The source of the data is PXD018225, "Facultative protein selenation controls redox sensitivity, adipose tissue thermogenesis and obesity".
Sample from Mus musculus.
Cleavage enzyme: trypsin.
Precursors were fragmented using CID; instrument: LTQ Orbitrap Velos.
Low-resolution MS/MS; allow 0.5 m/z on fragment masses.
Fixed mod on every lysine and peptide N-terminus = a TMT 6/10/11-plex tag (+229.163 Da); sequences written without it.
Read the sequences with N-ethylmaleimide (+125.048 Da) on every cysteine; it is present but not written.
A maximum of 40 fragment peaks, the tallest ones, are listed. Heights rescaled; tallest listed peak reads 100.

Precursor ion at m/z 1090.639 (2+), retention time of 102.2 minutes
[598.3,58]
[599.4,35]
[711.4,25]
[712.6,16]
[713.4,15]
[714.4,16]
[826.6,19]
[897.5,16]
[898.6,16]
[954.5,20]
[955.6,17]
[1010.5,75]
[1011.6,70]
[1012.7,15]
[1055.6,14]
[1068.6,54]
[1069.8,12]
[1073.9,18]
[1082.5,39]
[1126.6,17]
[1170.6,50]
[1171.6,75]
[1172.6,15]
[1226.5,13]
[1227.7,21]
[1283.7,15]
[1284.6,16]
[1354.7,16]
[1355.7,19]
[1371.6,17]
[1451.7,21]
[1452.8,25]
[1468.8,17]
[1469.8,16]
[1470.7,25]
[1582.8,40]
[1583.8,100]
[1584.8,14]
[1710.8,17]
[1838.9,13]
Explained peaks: {"y5": 598.3, "y6": 711.4, "y8": 897.5, "y9": 1010.5, "y11": 1226.5, "y12": 1354.7, "b5": 826.6, "b6": 954.5, "b7": 1055.6, "b8": 1170.6, "b9": 1283.7, "b12": 1582.8, "b11-H2O": 1451.7, "b11-NH3": 1452.8, "p-NH3^2": 1082.5}
Candidate: LQNQLQTDLSVIPVINR
Confidence: 0.99
Could also be: n/a
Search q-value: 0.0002; Taxon: Mus musculus; Stretches of unproven order: L1-L5, S10-V11, P13-R17